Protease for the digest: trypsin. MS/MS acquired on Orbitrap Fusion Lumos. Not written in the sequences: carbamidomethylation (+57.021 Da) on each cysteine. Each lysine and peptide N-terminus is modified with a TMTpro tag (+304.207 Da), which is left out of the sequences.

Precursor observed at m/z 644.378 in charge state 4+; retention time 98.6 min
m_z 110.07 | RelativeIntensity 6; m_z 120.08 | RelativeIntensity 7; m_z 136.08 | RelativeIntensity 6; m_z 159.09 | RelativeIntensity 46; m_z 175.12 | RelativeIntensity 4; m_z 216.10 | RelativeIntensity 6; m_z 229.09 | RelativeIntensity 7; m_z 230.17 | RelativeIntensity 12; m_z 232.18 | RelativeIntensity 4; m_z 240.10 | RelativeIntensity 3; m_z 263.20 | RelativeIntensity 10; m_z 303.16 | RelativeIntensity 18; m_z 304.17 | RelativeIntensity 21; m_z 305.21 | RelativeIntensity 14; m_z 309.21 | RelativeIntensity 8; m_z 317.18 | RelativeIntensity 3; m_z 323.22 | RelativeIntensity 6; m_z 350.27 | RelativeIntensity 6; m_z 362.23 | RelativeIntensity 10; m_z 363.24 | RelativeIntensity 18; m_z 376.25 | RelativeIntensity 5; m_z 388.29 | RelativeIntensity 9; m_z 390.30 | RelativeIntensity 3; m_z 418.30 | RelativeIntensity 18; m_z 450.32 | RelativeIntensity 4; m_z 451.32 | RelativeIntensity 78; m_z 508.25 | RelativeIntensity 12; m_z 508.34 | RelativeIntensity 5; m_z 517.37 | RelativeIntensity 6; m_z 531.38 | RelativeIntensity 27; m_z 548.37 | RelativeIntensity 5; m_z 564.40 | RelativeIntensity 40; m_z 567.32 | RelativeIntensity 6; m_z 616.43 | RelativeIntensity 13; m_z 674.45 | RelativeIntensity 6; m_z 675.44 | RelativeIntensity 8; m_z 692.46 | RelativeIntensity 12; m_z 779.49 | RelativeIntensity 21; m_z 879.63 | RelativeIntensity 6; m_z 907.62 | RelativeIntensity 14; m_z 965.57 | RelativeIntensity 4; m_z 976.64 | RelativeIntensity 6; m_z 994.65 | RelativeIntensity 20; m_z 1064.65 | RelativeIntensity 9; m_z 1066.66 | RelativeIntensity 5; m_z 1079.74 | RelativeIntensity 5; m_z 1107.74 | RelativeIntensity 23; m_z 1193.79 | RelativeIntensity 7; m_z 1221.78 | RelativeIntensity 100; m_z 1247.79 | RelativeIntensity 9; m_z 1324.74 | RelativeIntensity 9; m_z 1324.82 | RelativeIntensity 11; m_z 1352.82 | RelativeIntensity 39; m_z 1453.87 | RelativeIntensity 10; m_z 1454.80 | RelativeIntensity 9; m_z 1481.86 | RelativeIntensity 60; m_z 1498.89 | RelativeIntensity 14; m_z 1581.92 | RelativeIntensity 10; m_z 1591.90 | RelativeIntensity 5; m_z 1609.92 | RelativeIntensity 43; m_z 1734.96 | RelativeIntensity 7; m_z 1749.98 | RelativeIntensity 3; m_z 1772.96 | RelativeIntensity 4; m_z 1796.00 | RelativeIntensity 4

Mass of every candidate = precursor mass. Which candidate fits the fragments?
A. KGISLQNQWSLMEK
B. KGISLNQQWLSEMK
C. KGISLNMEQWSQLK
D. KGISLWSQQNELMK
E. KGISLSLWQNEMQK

C - KGISLNMEQWSQLK. b and y ions matched: 5 for A, 6 for B, 13 for C, 4 for D and 4 for E.

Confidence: 98%
Ions assigned:
* 159.09 = imm W
* 216.10 = int SQ
* 305.21 = cleaved tag
* 451.32 = y1
* 564.40 = y2
* 674.45 = y3-H2O
* 675.44 = y3-NH3
* 692.46 = y3
* 779.49 = y4
* 879.63 = a3
* 907.62 = b3
* 965.57 = y5
* 976.64 = b4-H2O
* 994.65 = b4
* 1079.74 = a5
* 1107.74 = b5
* 1193.79 = a6
* 1221.78 = b6
* 1324.82 = a7
* 1352.82 = b7
* 1453.87 = a8
* 1481.86 = b8
* 1581.92 = a9
* 1591.90 = b9-H2O
* 1609.92 = b9
* 1796.00 = b10